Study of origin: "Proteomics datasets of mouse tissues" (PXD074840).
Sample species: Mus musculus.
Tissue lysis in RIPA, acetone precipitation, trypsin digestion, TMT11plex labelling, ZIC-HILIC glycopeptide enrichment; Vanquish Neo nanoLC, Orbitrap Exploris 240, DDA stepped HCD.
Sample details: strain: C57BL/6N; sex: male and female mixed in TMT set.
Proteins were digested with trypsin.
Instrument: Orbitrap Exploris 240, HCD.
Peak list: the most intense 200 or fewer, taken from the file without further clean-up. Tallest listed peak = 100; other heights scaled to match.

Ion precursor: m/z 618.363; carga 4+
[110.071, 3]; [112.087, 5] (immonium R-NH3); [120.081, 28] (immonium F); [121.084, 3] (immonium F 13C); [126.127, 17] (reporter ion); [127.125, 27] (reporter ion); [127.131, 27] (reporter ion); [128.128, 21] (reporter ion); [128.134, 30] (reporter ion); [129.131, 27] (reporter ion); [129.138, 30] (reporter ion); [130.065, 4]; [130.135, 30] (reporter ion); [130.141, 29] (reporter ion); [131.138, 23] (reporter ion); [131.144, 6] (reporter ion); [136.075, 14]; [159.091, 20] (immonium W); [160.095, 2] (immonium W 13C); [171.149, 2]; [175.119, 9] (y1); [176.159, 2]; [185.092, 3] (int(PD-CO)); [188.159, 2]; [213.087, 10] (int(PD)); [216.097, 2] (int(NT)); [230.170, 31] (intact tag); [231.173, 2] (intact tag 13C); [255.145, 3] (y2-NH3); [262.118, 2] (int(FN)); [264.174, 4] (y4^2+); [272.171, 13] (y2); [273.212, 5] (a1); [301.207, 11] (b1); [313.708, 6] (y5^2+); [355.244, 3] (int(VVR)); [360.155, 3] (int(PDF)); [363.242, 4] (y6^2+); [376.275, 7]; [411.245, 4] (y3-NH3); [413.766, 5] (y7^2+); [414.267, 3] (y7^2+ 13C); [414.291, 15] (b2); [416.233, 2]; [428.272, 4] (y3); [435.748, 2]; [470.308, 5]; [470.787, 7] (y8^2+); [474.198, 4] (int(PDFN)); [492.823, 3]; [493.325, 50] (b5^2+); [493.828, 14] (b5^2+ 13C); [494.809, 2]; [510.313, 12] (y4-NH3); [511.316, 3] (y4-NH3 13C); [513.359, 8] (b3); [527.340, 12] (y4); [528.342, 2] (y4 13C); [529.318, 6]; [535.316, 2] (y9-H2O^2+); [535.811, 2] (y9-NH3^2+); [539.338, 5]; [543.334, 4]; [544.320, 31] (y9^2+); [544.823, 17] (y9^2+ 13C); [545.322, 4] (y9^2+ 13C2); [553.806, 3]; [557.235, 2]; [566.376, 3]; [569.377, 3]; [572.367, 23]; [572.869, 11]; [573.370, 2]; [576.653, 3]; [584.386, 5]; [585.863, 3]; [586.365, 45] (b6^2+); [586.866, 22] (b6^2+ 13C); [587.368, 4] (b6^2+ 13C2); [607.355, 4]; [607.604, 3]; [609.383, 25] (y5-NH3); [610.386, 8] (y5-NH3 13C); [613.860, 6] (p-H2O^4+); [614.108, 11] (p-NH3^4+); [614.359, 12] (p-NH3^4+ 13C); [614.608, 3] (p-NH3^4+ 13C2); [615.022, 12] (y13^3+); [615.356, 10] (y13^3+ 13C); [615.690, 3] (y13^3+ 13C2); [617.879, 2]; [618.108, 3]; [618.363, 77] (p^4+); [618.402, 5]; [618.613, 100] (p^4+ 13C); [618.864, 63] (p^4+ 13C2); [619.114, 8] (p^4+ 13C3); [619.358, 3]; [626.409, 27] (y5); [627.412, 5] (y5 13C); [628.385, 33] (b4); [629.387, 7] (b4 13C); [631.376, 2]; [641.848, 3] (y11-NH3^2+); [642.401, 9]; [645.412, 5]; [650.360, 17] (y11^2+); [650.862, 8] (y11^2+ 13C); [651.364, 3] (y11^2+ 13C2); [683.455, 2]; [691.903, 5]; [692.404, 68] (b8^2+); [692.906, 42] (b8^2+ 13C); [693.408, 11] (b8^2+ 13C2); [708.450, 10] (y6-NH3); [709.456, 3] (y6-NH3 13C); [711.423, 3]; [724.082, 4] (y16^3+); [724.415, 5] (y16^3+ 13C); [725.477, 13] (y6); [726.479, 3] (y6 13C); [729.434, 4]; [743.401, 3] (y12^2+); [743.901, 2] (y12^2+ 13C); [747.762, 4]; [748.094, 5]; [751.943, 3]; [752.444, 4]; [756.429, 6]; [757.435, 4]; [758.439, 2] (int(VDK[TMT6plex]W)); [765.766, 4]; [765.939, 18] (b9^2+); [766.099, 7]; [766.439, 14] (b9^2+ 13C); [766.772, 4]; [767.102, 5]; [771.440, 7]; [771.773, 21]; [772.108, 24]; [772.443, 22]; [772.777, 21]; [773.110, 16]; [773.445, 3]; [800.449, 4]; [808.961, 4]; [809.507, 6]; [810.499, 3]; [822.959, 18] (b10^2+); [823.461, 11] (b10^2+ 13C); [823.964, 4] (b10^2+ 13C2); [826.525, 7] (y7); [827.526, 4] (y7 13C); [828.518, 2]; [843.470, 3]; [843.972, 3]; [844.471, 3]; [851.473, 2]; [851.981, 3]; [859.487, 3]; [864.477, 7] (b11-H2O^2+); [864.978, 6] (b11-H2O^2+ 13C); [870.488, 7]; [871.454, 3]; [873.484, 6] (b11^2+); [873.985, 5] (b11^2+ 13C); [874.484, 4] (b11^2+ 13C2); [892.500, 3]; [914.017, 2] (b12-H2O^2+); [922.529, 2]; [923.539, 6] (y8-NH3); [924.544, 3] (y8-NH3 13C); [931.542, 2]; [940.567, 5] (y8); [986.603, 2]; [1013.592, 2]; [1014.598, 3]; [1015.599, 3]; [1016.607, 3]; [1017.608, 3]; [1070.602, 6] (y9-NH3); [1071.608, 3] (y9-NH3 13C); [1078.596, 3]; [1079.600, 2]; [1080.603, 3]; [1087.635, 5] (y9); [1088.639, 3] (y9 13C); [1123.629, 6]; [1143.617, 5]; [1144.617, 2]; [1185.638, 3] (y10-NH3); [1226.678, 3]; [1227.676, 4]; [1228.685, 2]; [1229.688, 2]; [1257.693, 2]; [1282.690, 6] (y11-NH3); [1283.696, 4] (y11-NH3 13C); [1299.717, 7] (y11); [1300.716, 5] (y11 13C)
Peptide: [TMT6plex]-ALVDK[TMT6plex]WPDFNTVVVRPR
Conf.: 99%
Other candidates: n/a
Modifications: a TMT 6/10/11-plex tag on the N-terminus and a TMT 6/10/11-plex tag on K5
Monoisotopic mass: 2469.4262 Da
Explained intensity: 77%
Organism: Mus musculus
Further peaks fit a co-eluting peptide: [TMT6plex]-DVVVSYYNFYK[TMT6plex], charge 3, m/z 619.01; its peaks: 376.28 [y1]; 539.34 [y2]; 543.33 [b3]; 642.40 [b4]; 729.43 [b5]; 800.45 [y4]; 892.50 [b6]